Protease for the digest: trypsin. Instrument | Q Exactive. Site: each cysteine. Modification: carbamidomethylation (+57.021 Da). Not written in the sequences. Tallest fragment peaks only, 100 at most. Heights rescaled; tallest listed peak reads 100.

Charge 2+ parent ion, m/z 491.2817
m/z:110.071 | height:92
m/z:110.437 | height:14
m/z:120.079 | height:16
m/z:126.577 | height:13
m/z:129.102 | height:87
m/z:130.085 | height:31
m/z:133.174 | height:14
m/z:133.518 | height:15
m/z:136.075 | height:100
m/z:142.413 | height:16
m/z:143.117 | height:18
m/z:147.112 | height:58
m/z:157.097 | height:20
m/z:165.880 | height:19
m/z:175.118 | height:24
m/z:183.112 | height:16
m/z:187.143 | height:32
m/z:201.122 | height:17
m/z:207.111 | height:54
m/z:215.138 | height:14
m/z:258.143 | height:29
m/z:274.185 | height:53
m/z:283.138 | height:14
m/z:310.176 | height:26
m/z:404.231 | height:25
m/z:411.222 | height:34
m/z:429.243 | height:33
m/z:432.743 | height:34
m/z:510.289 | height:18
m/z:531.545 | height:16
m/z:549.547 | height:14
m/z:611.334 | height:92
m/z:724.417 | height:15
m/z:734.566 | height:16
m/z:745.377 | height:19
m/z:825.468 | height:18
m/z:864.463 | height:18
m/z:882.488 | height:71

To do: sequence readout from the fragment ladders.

For the precursor at m/z 491.2817 in charge state 2+, the neutral mass is 980.549 Da.

Here is the y series, read from the C-terminus and starting from water plus a proton (19.018):
y1 147.112: +128.094 = K
y2 310.176: +163.064 = Y
y3 411.222: +101.046 = T
y4 510.289: +99.067 = V
y5 611.334: +101.045 = T
y6 724.417: +113.083 = L/I
y7 825.468: +101.051 = T
y8 882.488: +57.020 = G
MH+ exceeds the last y ion by 99.07, corresponding to V

b series, reading in from the N-terminus, initial value a proton (1.007):
b? 157.097: +156.090 = possibly R, or G + V (order not shown)
b? 258.143: +101.046 = T

Calculated mass 980.554 Da; matched peptide VGTLTVTYK. The ladders do not distinguish L from I.

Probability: 0.90
Labelled peaks: 129.10 a2, 130.09 y1-NH3, 136.08 immonium Y, 147.11 y1, 157.10 b2, 183.11 internal TV-H2O, 187.14 internal TL-CO, 201.12 internal TV, 215.14 internal TL, 258.14 b3, 310.18 y2, 404.23 y7-H2O++, 411.22 y3, 432.74 y8-H2O++, 510.29 y4, 611.33 y5, 724.42 y6, 825.47 y7, 882.49 y8